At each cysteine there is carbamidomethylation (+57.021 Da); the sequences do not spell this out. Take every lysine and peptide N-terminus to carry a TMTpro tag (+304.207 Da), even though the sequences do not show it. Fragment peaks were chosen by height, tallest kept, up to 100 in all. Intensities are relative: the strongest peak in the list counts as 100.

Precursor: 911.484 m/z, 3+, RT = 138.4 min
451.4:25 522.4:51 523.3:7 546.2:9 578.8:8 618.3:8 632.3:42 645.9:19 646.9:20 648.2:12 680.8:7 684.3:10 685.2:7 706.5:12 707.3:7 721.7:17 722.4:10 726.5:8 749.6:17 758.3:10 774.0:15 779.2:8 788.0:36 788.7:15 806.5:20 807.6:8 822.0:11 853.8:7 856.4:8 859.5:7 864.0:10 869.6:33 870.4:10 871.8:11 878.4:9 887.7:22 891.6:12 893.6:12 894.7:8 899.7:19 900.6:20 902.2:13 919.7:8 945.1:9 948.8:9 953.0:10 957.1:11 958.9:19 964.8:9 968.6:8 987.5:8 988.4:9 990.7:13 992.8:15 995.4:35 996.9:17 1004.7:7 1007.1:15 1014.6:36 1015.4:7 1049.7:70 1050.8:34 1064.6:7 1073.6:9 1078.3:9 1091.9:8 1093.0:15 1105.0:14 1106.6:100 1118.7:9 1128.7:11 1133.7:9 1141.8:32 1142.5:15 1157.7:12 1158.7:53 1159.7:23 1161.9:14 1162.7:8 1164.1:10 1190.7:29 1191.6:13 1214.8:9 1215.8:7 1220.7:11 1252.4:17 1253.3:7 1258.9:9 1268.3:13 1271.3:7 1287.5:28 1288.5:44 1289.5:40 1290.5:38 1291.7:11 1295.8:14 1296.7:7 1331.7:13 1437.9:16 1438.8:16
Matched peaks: 451.4 (y1 +K) | 522.4 (y2 +A) | 706.5 (y4 +AI) | 995.4 (y6 +CE) | 1158.7 (y7 +Y) | 1295.8 (y8 +H) | 992.8 (y15++) | 618.3 (b3 +LAE) | 749.6 (b4 +M) | 806.5 (b5 +G) | 919.7 (b6 +L) | 990.7 (b7 +A) | 645.9 (b10++ +TQA) | 1437.9 (b11 +F) | 788.0 (b12++ +H) | 869.6 (b13++ +Y) | 1049.7 (b16++ +CEA) | 1141.8 (b18++ +IA) | 1073.6 (b8-H2O) | 779.2 (b12-H2O++) | 523.3 (y2 isotope) | 707.3 (y4 isotope) | 807.6 (b5 isotope) | 1159.7 (y7 isotope) | 1296.7 (y8 isotope) | 1438.8 (b11 isotope)
Peptide: LAEMGLATQAFHYCEAIAK
Match confidence: 0.99
Mods: only the fixed ones; Molecular formula: C110[13C]14H196N26[15N]4O34S2; Monoisotopic mass: 2731.4323 Da; Bond coverage: 13 of 18; Organism: Homo sapiens; Stretches of unproven order: L1-E3, T8-A10, C14-E15

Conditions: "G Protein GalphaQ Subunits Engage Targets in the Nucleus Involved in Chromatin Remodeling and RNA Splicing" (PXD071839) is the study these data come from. Origin (species): Homo sapiens. Recorded for this sample: strain: HEK293A; material: cells; extract: streptavidin pulldown of biotinylated proteins; multiplexed conditions: Galphaq(Q209L)-TurboID, Galphaq(wild type)-TurboID, TurboID-CaaX control. The proteins were cleaved with trypsin. Instrument and fragmentation method: Orbitrap Fusion, CID. Fragment m/z values are accurate only to about 0.5.